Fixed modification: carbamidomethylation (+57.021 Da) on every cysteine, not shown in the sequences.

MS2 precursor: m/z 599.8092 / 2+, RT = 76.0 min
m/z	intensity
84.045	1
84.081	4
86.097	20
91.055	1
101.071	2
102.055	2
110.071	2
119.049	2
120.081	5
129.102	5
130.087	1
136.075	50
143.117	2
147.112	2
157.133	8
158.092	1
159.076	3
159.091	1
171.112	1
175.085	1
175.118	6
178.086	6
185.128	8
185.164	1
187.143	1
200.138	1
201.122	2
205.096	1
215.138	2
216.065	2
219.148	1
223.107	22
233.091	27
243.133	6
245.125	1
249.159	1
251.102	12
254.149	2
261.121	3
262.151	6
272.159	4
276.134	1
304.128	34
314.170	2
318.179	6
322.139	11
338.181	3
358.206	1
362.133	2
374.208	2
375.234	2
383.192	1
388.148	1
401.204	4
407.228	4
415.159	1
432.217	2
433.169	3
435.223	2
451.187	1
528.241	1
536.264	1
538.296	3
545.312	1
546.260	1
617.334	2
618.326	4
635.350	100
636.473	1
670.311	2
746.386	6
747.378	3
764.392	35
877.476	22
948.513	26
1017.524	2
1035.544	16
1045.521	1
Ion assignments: y1 (175.118); y2 (262.151); y3 (375.234); y4 (538.296); y5 (635.350); y5²⁺ (318.179); y6 (764.392); y7 (877.476); y8 (948.513); y9 (1035.544); b2 (251.102); b3 (322.139); b4 (435.223); y1-NH3 (158.092); y2-NH3 (245.125); y3-NH3 (358.206); y5-H2O (617.334); y5-NH3 (618.326); y6-H2O (746.386); b2-H2O (233.091); b3-H2O (304.128); b5-H2O (546.260); a2 (223.107); a4 (407.228); int(AL-CO) (157.133); int(SA) (159.076); int(AL) (185.128); int(IS) (201.122); int(LE-CO) (215.138); int(LE) (243.133); int(SAL-H2O) (254.149); int(PY) (261.121); int(SAL) (272.159); int(ALE) (314.170); int(PYI) (374.208); int(SALE) (401.204); immonium E-H2O (84.045); immonium L/I (86.097); immonium E (102.055); immonium Y (136.075)
Proposed peptides:
  YSALEPYISR: secure, 99%
Modifications: none; Error: +0.7 ppm; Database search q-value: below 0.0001; Protein match: superoxide dismutase (BATR1942_08335, A0ABM5LXD3); Protein positions: 89-98; Species: Bacillus atrophaeus; Observed mass: 1197.604 Da

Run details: Material from Bacillus atrophaeus ATCC 9372 was analysed. Recorded for this sample: strain: ATCC 9372; material: spores; extract: SDS-PAGE single band, trypsin digest. Peptides were produced with trypsin as the protease. Instrument | Q Exactive HF.